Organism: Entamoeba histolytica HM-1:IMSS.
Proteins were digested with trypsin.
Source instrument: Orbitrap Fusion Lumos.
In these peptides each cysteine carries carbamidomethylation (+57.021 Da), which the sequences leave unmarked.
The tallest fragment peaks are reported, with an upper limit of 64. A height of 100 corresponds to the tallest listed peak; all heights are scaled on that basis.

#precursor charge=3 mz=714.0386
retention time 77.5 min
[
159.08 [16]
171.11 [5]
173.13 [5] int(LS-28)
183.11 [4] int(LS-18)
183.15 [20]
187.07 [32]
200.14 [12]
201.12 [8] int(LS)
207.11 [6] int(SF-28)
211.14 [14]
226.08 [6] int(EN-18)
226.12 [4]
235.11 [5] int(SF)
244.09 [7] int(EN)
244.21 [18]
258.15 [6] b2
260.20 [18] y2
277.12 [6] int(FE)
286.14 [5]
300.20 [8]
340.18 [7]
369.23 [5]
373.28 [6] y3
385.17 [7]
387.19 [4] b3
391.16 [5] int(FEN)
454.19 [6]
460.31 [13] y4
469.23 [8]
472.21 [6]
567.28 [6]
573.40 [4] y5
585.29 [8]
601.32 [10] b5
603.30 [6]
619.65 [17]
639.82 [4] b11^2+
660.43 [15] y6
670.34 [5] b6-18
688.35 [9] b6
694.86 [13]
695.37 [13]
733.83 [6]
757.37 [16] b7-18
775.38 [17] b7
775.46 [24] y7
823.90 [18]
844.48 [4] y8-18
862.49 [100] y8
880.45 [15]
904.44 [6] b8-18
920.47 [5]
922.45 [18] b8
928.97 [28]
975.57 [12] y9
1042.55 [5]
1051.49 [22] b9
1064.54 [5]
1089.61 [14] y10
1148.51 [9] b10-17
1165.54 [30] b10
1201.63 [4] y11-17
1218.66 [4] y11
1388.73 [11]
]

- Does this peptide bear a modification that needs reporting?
  No, none to report.

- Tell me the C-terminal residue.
  It is lysine (K).

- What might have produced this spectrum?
  KEETLSSFENISDSLSLIK (prob. 99%)

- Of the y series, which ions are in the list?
  y2, y3, y4, y5, y6, y7, y8, y9, y10 and y11.

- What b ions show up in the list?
  b2, b3, b5, b6, b7, b8, b9, b10 and b11.